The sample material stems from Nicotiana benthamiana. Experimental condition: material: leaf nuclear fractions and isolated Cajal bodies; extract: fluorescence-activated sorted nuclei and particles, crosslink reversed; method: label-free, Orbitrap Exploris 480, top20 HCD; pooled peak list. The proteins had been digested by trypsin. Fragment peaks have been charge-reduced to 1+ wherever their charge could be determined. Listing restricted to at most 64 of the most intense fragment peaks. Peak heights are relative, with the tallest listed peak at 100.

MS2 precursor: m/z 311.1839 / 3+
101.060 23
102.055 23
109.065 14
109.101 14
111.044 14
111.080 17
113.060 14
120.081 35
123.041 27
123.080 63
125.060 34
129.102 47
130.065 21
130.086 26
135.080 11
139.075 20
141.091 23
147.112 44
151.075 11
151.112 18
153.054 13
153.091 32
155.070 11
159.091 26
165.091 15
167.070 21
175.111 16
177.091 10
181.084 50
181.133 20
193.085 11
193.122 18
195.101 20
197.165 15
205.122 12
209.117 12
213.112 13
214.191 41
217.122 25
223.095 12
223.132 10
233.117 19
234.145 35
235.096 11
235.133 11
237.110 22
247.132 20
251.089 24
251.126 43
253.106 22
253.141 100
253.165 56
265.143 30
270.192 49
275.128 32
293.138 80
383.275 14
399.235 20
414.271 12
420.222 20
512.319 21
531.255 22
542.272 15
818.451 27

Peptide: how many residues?
It has 7 residues.

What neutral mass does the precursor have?
Take the m/z, subtract 1.00728, multiply what remains by 3, and you get 930.530 Da.

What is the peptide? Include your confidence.
LRIEWSK
Reliability: near certain

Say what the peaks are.
immonium E = 102.055; y2-NH3^2 = 109.065; y1-H2O = 129.102; y1-NH3 = 130.086; y1 = 147.112; immonium W = 159.091; y2 = 234.145; b2-NH3 = 253.165; b2 = 270.192; b3 = 383.275; int. RIE = 399.235; y3 = 420.222; b4 = 512.319; y4-H2O = 531.255; y6 = 818.451

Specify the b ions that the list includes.
b2, b3 and b4.

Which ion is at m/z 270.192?
Identity of m/z 270.192: b2 - the first 2 residues (LR), charge 1+.

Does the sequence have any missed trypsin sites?
1 (after R2).

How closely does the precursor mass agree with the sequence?
Calculated m/z 311.1835 implies an error of +1.3 ppm.